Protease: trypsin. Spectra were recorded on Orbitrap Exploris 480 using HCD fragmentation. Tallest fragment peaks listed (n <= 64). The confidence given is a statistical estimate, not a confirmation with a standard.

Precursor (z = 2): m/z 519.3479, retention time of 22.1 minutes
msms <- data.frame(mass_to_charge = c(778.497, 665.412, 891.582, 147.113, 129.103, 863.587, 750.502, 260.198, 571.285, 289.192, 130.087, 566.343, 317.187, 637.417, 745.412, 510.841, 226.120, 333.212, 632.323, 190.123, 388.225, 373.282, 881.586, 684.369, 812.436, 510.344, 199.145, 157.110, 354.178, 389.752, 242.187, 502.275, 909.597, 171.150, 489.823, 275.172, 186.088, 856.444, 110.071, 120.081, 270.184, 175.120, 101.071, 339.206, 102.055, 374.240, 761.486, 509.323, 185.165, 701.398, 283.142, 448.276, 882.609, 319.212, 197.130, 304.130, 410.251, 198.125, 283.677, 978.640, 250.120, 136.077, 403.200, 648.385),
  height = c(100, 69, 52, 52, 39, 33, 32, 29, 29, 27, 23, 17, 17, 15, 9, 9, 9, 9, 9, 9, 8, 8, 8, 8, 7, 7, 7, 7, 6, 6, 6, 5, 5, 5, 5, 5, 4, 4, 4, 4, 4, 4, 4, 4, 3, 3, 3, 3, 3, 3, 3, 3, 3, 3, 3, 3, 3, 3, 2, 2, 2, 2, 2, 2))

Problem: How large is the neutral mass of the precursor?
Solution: 1036.681 Da, the result of (m/z minus 1.00728) times 2.

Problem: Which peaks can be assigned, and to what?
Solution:
mz,ion
147.11,y1 +K
260.20,y2 +L
373.28,y3 +L
881.59,y9
410.25,b4
509.32,b5 +V
566.34,b6 +G
283.68,b6²⁺
665.41,b7 +V
333.21,b7²⁺
778.50,b8 +L
389.75,b8²⁺
891.58,b9 +L
129.10,y1-H2O
130.09,y1-NH3
242.19,y2-H2O
648.39,b7-NH3
637.42,a7
750.50,a8
863.59,a9
510.34,prec-H2O²⁺
171.15,internal-VV-CO
199.15,internal-VV
270.18,internal-GVL

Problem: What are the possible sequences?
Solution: RPGVVGVLLK [almost certain, 99%]
Looks chimeric with: RLEGDLQIEEVGAK, charge 3, m/z 519.62; its peaks: y3 275.17, y4 374.24, b5 571.29, b6 684.37, y7 745.41, b7 812.44